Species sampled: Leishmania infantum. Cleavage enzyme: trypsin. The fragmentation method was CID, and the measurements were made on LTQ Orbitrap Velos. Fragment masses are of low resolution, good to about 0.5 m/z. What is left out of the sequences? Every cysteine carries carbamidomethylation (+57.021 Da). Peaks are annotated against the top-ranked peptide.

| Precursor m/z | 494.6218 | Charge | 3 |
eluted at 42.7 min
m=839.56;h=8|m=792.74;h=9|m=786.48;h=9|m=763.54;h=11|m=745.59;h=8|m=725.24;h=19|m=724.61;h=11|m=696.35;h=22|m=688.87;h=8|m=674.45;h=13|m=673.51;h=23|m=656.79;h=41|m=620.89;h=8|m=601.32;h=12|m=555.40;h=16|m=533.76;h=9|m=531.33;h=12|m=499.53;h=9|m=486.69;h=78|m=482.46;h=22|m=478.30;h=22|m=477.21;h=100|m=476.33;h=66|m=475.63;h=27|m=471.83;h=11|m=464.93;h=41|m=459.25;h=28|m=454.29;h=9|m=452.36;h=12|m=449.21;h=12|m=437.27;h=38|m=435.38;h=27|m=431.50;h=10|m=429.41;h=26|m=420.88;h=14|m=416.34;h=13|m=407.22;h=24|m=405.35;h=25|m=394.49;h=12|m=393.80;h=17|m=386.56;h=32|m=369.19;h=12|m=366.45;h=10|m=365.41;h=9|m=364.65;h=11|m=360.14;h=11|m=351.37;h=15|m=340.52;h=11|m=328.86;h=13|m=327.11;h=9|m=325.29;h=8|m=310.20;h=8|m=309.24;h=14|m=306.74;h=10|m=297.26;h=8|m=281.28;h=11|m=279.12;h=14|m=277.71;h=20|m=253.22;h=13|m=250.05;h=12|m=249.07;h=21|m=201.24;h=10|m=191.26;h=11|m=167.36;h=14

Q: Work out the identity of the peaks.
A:
| m/z | ion |
|---|---|
| 464.93 | y8++ |
| 656.79 | y12++ |
| 437.27 | b5-H2O |
| 429.41 | y7++ |
| 405.35 | b9++ |
| 673.51 | y5 |
| 696.35 | b8 |
| 416.34 | y3 |
| 674.45 | y5 M+1 |
| 533.76 | b11++ |
| 786.48 | y6 |
| 620.89 | y11++ |

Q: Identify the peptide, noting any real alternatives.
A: GIANVVAALEQLQR (95%)

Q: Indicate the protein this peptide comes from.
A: Trifunctional_enzyme_alpha_subunit_-_mitochondrial_precursor-like_protein (LINF_260020500, A0A6L0XL90), residues 670 to 683.

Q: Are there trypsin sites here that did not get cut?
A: No, none.

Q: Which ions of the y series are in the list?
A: y3, y5, y6, y7, y8, y11 and y12.

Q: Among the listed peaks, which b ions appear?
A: b8, b9 and b11.